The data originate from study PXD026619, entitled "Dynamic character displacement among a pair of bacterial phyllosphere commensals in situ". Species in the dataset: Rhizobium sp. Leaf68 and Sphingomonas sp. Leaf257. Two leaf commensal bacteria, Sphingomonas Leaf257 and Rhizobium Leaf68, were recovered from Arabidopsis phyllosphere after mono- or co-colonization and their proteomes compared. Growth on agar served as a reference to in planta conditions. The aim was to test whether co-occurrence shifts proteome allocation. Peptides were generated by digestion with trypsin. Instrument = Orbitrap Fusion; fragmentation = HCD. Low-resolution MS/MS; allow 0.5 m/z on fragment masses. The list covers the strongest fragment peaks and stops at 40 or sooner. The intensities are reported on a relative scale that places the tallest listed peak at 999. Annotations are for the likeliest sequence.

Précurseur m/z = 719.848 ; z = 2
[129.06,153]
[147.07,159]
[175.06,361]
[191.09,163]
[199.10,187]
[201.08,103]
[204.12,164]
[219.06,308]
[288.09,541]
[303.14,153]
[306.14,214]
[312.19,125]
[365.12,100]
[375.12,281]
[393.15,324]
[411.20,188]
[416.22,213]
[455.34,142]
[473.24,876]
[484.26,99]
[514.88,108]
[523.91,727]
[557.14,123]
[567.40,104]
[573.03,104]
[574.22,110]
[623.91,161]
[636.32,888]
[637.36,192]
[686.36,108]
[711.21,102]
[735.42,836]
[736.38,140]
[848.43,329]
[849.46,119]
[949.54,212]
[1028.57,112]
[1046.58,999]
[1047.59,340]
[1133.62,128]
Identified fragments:
129.06: y1-H2O
147.07: a2 or y1
175.06: b2
204.12: y2
288.09: b3-H2O
306.14: b3
365.12: a4
375.12: b4-H2O
393.15: b4
416.22: y4
473.24: y5
514.88: y10-H2O 2+
523.91: y10 2+
567.40: y11 2+
574.22: b6-NH3
623.91: y12-H2O 2+
636.32: y6
637.36: y6 iso1
686.36: b7-H2O
735.42: y7
736.38: y7 iso1
848.43: y8
849.46: y8 iso1
949.54: y9
1028.57: y10-H2O
1046.58: y10
1047.59: y10 iso1
1133.62: y11
Best hit: SSMSPTIVYGPDGK, 99%
PTMs: none
Intensity explained: 83%
Precursor neutral mass: 1437.681 Da
Residues the ladder does not order: P11-D12, G13-K14